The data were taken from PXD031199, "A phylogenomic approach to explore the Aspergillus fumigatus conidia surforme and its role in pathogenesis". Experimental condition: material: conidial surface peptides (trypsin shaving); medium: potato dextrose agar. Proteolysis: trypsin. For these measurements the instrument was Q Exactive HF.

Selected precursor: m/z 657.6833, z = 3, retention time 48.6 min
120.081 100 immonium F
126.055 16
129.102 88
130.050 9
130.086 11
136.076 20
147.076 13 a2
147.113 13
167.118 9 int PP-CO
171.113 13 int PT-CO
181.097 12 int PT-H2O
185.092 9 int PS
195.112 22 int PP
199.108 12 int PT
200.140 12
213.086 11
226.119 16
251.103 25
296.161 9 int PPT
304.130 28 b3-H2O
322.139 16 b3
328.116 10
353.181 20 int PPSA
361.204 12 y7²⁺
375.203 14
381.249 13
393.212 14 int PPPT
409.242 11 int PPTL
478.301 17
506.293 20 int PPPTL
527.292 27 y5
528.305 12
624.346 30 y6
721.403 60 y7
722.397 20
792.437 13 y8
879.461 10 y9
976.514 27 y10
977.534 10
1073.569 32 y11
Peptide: SSFAPPPTLPPSAPPPSAPR (prob. 0.90)
Modifications: none; Formula: C91H139N23O26; Calculated mass: 1970.0262 Da; Error: +1.0 ppm; Matched intensity: 62%; Bond coverage: 8 of 19; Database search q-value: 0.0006; Protein: SH3 domain protein (NFIA_085720, A1DGW0); Position in protein: 922-941; Neutral mass: 1970.028 Da